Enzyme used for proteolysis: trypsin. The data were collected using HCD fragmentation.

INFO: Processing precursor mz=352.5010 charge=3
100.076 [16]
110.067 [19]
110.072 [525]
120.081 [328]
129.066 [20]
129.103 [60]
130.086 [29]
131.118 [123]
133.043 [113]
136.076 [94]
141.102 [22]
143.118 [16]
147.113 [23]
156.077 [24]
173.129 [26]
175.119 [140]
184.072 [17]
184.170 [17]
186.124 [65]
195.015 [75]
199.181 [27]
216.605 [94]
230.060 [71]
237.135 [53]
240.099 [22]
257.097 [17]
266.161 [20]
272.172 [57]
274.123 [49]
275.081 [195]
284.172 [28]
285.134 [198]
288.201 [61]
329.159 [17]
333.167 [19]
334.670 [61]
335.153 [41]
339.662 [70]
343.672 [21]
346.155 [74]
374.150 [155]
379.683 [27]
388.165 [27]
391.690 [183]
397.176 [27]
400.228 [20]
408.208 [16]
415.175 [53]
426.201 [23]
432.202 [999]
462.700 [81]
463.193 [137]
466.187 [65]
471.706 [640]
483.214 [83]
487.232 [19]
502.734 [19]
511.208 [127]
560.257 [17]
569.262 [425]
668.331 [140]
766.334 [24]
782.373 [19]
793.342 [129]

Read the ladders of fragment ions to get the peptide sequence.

The precursor's neutral mass is 1054.481 Da, given m/z 352.5010 and charge 3+.

From the C-terminus, the y series, with water plus one proton (19.018) as its origin:
y1 175.119: +156.101 = R
y2 335.153: +160.034 = C(+57.02)
y3 432.202: +97.049 = P
y4 569.262: +137.060 = H
y5 668.331: +99.069 = V
y6 782.373: +114.042 = N
The whole peptide (MH+) lies 273.12 above the last y ion, matching possibly C(+57.02) + L/I, or S + W

b ions read from the N-terminal end; the starting point is a proton (1.007):
b2 274.123: +273.116 = possibly C(+57.02) + L/I, or S + W
b3 388.165: +114.042 = N
b4 487.232: +99.067 = V

Sequence with mass gaps: [273.116 Da]NVHPC(cam)R.

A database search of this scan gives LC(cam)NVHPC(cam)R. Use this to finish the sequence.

- LC(cam): calculated 273.115, observed 273.116
Total: 1054.480 Da calculated, 1054.481 Da from the precursor.

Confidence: 0.99
Assigned peaks:
| m/z | ion |
|---|---|
| 432.202 | y3 |
| 471.706 | y7(2+) |
| 110.072 | imm. H |
| 569.262 | y4 |
| 285.134 | y4(2+) |
| 275.081 | int. C(cam)N |
| 391.690 | y6(2+) |
| 374.150 | int. C(cam)NV |
| 668.331 | y5 |
| 175.119 | y1 |
| 463.193 | y7-NH3(2+) |
| 511.208 | int. C(cam)NVH |
| 133.043 | imm. C(cam) |
| 216.605 | y3(2+) |
| 334.670 | y5(2+) |
| 415.175 | y3-NH3 |
| 237.135 | int. VH |
| 274.123 | b2 |
| 335.153 | y2 |
| 388.165 | b3 |
| 782.373 | y6 |
| 487.232 | b4 |